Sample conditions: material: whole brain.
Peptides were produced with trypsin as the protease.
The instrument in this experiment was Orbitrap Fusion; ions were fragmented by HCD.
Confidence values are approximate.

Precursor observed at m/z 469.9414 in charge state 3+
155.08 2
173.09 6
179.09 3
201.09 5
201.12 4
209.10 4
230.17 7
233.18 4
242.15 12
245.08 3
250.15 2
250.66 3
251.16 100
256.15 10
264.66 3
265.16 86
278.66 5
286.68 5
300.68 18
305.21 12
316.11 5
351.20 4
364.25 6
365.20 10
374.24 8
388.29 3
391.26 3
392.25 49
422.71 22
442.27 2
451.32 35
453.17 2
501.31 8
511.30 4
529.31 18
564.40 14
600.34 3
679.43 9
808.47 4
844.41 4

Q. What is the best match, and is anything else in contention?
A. (tmtpro)-SHAEDLK(tmtpro) [0.99]

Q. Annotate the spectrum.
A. 451.32 = y1+; 564.40 = y2+; 679.43 = y3+; 808.47 = y4+; 392.25 = b1+; 529.31 = b2+; 265.16 = b2++; 600.34 = b3+; 300.68 = b3++; 365.20 = b4++; 844.41 = b5+; 422.71 = b5++; 511.30 = b2-H2O+; 256.15 = b2-H2O++; 364.25 = a1+; 501.31 = a2+; 173.09 = int AE-CO; 201.09 = int AE; 209.10 = int HA; 245.08 = int ED; 316.11 = int AED; 453.17 = int HAED; 305.21 = tag ion

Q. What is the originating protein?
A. Band 3 anion transport protein (Slc4a1, P23562), residues 176 to 182; the same sequence is also encoded elsewhere (other genes: 1).

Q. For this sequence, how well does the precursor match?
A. Computed m/z 469.9411, giving +0.6 ppm error.